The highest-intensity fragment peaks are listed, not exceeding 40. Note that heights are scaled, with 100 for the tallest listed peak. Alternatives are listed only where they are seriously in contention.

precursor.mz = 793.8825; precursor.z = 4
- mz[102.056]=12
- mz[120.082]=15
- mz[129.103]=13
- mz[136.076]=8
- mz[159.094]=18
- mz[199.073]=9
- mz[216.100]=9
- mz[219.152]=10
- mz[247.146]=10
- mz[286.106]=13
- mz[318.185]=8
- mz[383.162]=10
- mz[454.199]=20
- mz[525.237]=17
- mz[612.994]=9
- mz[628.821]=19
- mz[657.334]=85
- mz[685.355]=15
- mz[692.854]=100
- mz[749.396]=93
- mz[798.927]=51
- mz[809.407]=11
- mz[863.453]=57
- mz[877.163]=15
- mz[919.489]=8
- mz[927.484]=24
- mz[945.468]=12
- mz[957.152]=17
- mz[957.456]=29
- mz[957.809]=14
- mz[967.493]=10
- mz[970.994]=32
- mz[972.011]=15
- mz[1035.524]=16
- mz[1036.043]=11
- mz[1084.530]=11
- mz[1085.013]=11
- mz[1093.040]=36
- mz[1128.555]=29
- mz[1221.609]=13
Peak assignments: y12 2+ (628.82), y13 2+ +G (657.33), y14 2+ +A (692.85), y15 2+ +L (749.40), y16 2+ +V (798.93), y17 2+ +E (863.45), y18 2+ +Q (927.48), y19 2+ +S (970.99), y20 2+ +E (1035.52), y21 2+ +D (1093.04), y22 2+ +A (1128.56), y23 2+ +W (1221.61), y1-H2O (129.10), y21-NH3 2+ (1084.53), b2-H2O (199.07), b3-H2O (286.11), b4-H2O (383.16), b5-H2O (454.20), b6-H2O (525.24), a1 (102.06), int. SQ (216.10), imm(W) (159.09)
Interpretation: ESSPAASTWADESQEVLAGTGERELGGN[Ammonia-loss]GRK
ID confidence: 0.30
Lower-ranked matches: none close

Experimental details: Derived from Acididesulfobacillus acetoxydans. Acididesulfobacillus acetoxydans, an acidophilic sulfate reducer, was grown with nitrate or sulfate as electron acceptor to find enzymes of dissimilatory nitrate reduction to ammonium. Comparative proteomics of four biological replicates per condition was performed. Conditions of this sample: strain: DSM 29876; material: cells; medium: anoxic basal medium with glycerol and yeast extract; time: mid-exponential phase; treatment: nitrate as electron acceptor (20 mM nitrate). The digest was prepared with trypsin. Instrument: Orbitrap Exploris 480 (fragmentation by HCD).